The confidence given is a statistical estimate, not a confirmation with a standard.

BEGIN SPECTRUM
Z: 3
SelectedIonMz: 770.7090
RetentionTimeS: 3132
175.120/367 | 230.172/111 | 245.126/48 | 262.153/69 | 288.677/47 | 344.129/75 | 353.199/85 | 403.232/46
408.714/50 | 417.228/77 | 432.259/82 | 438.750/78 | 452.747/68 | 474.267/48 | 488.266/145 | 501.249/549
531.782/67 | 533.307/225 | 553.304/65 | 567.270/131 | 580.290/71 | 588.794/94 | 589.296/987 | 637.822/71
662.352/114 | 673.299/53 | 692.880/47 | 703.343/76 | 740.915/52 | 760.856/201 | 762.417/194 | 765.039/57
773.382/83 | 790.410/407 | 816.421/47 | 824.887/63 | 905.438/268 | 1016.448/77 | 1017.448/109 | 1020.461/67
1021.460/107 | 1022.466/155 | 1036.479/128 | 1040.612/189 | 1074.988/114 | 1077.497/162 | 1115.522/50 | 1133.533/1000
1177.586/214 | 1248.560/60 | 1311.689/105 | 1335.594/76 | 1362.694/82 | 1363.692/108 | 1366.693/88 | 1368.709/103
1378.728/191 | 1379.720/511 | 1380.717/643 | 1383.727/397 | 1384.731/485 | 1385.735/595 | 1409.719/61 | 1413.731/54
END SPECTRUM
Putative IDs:
1. (tmtpro)-RDEQAASDPMDQETAVSR 0.99
Modifications: a TMTpro tag on the N-terminus | Mass error: +7.5 ppm | Share of listed intensity explained: 49% | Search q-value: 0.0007 | Neutral mass: 2309.105 Da | Order not shown by the fragments: R1-D2, A15-V16
Fragment assignments:
* 175.120 = y1
* 245.126 = y2-NH3
* 262.153 = y2
* 288.677 = b2++
* 344.129 = internal-DPM
* 353.199 = b3++
* 408.714 = b4-NH3++
* 417.228 = b4++
* 432.259 = y4
* 452.747 = b5++
* 488.266 = b6++
* 531.782 = b7++
* 533.307 = y5
* 567.270 = y10++
* 580.290 = b8-H2O++
* 589.296 = b8++
* 637.822 = b9++
* 662.352 = y6
* 703.343 = b10++
* 760.856 = b11++
* 765.039 = parent-NH3+++
* 773.382 = y7-NH3
* 790.410 = y7
* 816.421 = b4-NH3
* 824.887 = b12++
* 905.438 = y8
* 1036.479 = y9
* 1115.522 = y10-H2O
* 1133.533 = y10
* 1177.586 = b8
* 1248.560 = y11
* 1335.594 = y12

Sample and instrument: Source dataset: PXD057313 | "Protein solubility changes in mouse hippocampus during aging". Sample source (organism): Mus musculus. Conditions of this sample: run type: fraction series; material: hippocampus; fraction: 8. Proteins were cut into peptides with trypsin. MS/MS on Orbitrap Exploris 480, fragmentation by HCD.